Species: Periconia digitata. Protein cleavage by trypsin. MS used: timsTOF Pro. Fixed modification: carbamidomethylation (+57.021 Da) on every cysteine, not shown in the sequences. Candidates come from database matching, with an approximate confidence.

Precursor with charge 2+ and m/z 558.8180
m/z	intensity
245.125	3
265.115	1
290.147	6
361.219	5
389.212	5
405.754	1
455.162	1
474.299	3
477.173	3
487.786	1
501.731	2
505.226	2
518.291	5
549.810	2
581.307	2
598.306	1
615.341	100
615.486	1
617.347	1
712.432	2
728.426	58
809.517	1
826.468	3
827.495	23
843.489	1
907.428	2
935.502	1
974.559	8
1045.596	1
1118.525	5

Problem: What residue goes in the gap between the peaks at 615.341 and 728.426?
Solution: Measured gap 113.085 versus residue mass 113.084: a match to leucine or isoleucine (L/I).

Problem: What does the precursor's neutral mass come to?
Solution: Take the m/z, subtract 1.00728, multiply what remains by 2, and you get 1115.621 Da.

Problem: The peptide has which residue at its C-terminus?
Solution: Arginine, R.

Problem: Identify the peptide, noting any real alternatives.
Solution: AAFVIPTLER
How sure: secure, 99%
Alternatives: none in contention

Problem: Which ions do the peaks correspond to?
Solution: b3 at 290.147 | a4 at 361.219 | b4 at 389.212 | y8^2+ at 487.786 | y4 at 518.291 | prec-18^2+ at 549.810 | y5-17 at 598.306 | y5 at 615.341 | y6 at 728.426 | y7 at 827.495 | y8 at 974.559 | y9 at 1045.596

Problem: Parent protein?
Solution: ATP-dependent RNA helicase DHH1 (PDIGIT_LOCUS11603, A0A9W4UM35), residues 101 to 110.

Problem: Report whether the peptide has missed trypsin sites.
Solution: None present.

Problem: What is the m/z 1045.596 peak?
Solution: The m/z 1045.596 peak is y9, meaning the last 9 residues (AFVIPTLER), charge 1+.